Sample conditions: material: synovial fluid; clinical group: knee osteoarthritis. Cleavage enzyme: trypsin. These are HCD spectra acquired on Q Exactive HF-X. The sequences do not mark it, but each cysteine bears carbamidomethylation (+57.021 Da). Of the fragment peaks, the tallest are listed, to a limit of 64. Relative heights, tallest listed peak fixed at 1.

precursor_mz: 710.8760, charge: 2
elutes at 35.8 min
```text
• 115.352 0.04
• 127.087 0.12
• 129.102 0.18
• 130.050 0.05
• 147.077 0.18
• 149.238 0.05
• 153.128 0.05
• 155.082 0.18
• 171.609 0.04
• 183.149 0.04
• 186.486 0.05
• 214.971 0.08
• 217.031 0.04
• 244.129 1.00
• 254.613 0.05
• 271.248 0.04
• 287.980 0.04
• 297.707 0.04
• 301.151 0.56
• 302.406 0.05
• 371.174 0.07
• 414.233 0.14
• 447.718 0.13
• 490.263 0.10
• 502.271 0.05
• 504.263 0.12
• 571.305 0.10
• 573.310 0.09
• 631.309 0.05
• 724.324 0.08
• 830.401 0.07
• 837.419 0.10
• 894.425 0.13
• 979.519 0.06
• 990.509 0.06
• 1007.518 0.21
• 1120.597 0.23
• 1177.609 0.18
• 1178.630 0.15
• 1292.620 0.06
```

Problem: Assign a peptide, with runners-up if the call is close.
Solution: KAEEEHLGILGPQ
Chance of being right: 99%

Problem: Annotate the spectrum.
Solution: {"127.087": "int(GP-CO)", "130.050": "y1-NH3", "147.077": "y1", "155.082": "int(GP)", "244.129": "y2", "301.151": "y3", "414.233": "y4", "447.718": "b8²⁺", "504.263": "b9²⁺", "724.324": "b6", "837.419": "b7", "894.425": "b8", "979.519": "a9", "1007.518": "b9", "1120.597": "b10", "1177.609": "b11"}

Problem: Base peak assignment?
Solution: It is y2 at m/z 244.129: the last 2 residues (PQ), charge 1+.